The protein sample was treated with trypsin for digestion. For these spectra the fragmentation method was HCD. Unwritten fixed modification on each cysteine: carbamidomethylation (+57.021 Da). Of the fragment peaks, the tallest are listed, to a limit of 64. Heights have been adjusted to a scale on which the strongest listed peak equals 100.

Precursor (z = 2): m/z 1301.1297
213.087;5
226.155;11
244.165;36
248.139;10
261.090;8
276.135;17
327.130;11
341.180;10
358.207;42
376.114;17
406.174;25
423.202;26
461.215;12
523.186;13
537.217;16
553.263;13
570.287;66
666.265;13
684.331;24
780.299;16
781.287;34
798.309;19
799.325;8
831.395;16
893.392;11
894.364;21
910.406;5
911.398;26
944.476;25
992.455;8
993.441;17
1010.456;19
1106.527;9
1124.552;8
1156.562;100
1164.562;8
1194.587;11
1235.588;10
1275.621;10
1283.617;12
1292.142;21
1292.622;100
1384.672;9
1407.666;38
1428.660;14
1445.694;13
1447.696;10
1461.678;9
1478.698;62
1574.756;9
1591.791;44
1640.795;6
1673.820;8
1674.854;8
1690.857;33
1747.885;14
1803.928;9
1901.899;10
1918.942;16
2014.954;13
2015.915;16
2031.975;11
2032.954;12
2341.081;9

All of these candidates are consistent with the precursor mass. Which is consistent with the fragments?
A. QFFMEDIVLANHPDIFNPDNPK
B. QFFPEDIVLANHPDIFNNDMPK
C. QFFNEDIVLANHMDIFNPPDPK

Candidate A, QFFMEDIVLANHPDIFNPDNPK. b and y ions that find a matching peak: 21 for A, 3 for B and 3 for C.

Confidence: confident
Interpreted peaks: y2 = 244.165, y3 = 358.207, y5 = 570.287, y6 = 684.331, y7 = 831.395, y8 = 944.476, y10 = 1156.562, y12 = 1407.666, y13 = 1478.698, y14 = 1591.791, y15 = 1690.857, y16 = 1803.928, y17 = 1918.942, b2 = 276.135, b3 = 423.202, b6 = 798.309, b7 = 911.398, b8 = 1010.456, b10 = 1194.587, b12 = 1445.694, b17 = 2031.975, y2-H2O = 226.155, y3-NH3 = 341.180, y5-NH3 = 553.263, y11-H2O = 1275.621, y13-NH3 = 1461.678, y14-NH3 = 1574.756, y15-NH3 = 1673.820, b3-NH3 = 406.174, b4-NH3 = 537.217, b5-NH3 = 666.265, b6-H2O = 780.299, b6-NH3 = 781.287, b7-H2O = 893.392, b7-NH3 = 894.364, b8-H2O = 992.455, b8-NH3 = 993.441, b9-NH3 = 1106.527, b12-NH3 = 1428.660, b17-NH3 = 2014.954, b20-NH3 = 2341.081, a2 = 248.139, p-NH3^2 = 1292.622, internal PD = 213.087, internal ME = 261.090, internal NPD = 327.130, internal MED = 376.114, internal FMED = 523.186